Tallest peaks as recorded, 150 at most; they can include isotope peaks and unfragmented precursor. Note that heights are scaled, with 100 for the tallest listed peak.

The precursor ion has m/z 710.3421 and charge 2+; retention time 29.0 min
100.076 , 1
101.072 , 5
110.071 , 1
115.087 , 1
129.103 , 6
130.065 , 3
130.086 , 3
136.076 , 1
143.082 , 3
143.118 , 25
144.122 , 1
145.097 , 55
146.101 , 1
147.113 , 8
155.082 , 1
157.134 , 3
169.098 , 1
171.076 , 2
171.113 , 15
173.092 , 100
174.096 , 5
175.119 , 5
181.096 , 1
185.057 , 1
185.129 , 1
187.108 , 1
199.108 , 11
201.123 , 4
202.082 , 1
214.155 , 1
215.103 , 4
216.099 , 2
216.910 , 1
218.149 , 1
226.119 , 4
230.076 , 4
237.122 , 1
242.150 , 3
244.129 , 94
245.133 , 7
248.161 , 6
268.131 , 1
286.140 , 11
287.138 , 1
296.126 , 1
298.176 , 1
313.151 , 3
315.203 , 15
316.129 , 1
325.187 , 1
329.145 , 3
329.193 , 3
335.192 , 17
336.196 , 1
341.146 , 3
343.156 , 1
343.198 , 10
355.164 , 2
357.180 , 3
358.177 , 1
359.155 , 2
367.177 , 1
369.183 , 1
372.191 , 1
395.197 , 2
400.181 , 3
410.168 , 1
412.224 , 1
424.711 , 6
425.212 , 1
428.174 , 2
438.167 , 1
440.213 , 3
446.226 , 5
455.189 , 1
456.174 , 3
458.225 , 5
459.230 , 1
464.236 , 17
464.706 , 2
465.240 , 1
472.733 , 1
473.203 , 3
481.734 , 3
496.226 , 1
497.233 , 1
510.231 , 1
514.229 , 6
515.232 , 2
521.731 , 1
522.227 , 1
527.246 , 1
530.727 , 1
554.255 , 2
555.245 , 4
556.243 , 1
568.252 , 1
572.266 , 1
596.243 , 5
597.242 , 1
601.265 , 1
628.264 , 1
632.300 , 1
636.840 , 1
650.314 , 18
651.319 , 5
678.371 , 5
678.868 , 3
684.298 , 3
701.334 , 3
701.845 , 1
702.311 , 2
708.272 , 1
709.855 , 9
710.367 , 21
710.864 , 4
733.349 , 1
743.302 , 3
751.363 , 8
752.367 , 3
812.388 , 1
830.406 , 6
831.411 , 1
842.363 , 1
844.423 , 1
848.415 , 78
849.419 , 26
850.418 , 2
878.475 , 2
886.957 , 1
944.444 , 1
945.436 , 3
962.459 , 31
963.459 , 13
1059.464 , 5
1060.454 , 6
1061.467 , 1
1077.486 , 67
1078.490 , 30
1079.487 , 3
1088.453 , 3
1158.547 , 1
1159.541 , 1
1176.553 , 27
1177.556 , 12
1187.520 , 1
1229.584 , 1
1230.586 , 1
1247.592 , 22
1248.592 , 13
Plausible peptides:
  TAAVDNPTWESTK: almost certain
Elemental formula: C61H94N16O23
Calculated mass: 1418.6678 Da
Organism: Frankia alni
Residues the ladder does not order: T1-A2
Labelled peaks: 147.113 [y1], 248.161 [y2], 335.192 [y3], 464.236 [y4], 650.314 [y5], 751.363 [y6], 848.415 [y7], 424.711 [y7(2+)], 962.459 [y8], 481.734 [y8(2+)], 1077.486 [y9], 1176.553 [y10], 1247.592 [y11], 173.092 [b2], 244.129 [b3], 343.198 [b4], 458.225 [b5], 572.266 [b6], 129.103 [y1-H2O], 130.086 [y1-NH3], 446.226 [y4-H2O], 632.300 [y5-H2O], 733.349 [y6-H2O], 367.177 [y6-H2O(2+)], 830.406 [y7-H2O], 944.444 [y8-H2O], 945.436 [y8-NH3], 472.733 [y8-H2O(2+)], 1060.454 [y9-NH3], 1158.547 [y10-H2O], 1229.584 [y11-H2O], 155.082 [b2-H2O], 226.119 [b3-H2O], 325.187 [b4-H2O], 440.213 [b5-H2O], 554.255 [b6-H2O], 555.245 [b6-NH3], 145.097 [a2], 315.203 [a4], 701.334 [precursor-H2O(2+)], 115.087 [int. AA-CO], 143.082 [int. AA], 143.118 [int. AV-CO], 171.113 [int. AV], 181.096 [int. PT-H2O], 187.108 [int. VD-CO], 199.108 [int. PT], 202.082 [int. DN-CO], 215.103 [int. VD], 230.076 [int. DN], 242.150 [int. AAV], 286.140 [int. AVD], 313.151 [int. NPT], 316.129 [int. WE], 329.145 [int. VDN], 357.180 [int. AAVD], 400.181 [int. AVDN], 514.229 [int. PTWE], 601.265 [int. PTWES], 702.311 [int. PTWEST], 144.122 [int. AV-CO M+1], 146.101 [a2 M+1], 174.096 [b2 M+1], 245.133 [b3 M+1], 336.196 [y3 M+1], 425.212 [y7(2+) M+1], 459.230 [b5 M+1], 465.240 [y4 M+1], 515.232 [int. PTWE M+1], 556.243 [b6-NH3 M+1], 651.319 [y5 M+1], 752.367 [y6 M+1], 831.411 [y7-H2O M+1], 849.419 [y7 M+1], 850.418 [y7 M+2], 963.459 [y8 M+1], 1078.490 [y9 M+1], 1079.487 [y9 M+2], 1159.541 [y10-H2O M+1], 1177.556 [y10 M+1], 1230.586 [y11-H2O M+1], 1248.592 [y11 M+1]

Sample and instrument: Biological source: Frankia alni ACN14a. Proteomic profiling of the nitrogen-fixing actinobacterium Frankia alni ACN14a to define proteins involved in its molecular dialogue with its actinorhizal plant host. Sample conditions: strain: ACN14a. Enzymatic digestion was performed using trypsin. The measurements were made on Q Exactive.